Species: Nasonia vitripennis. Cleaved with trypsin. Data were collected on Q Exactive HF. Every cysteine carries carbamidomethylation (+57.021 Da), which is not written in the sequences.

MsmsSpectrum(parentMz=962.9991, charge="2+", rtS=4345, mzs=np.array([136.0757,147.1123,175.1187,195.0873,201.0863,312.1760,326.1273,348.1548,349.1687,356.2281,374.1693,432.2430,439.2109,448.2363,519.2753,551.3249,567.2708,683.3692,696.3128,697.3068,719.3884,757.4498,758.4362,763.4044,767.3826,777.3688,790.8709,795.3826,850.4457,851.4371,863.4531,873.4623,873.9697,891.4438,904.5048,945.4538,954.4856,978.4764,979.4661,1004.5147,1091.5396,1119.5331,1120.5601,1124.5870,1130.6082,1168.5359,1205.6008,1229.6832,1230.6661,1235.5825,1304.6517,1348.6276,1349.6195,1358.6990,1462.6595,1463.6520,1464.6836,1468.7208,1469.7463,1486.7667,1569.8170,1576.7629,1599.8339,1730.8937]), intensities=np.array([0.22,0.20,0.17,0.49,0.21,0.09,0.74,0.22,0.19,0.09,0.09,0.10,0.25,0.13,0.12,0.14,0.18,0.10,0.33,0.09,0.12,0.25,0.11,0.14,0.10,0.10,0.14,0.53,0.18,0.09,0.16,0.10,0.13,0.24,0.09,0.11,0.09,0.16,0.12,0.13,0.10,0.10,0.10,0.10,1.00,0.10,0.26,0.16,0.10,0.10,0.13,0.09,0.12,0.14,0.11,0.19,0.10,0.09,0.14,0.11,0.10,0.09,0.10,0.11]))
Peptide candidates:
1. GHMIQEVPEFPLVVSDK	99%
Elemental formula: C87H137N21O26S
Share of listed intensity explained: 52%
Bond coverage: 11 of 16
Neutral mass: 1923.984 Da
Order taken from the database: G1-H2, P8-E9, P11-V13, S15-D16
Peak labels:
* 147.1123 = y1
* 349.1687 = y3
* 448.2363 = y4
* 757.4498 = y7
* 904.5048 = y8
* 1130.6082 = y10
* 1229.6832 = y11
* 1358.6990 = y12
* 1486.7667 = y13
* 1599.8339 = y14
* 1730.8937 = y15
* 195.0873 = b2
* 326.1273 = b3
* 439.2109 = b4
* 567.2708 = b5
* 696.3128 = b6
* 795.3826 = b7
* 1168.5359 = b10
* 1469.7463 = y13-NH3
* 777.3688 = b7-H2O
* 767.3826 = a7
* 954.4856 = precursor-NH3++
* 374.1693 = int(PEF)
* 683.3692 = int(PEFPLV)
Further peaks fit a co-eluting peptide: EAFLNNDDLGDSLSGVEK (2+, m/z 961.95): b2 201.0863, b3 348.1548, y4 432.2430, y5 519.2753, y7 719.3884, y9 891.4438, y14 1462.6595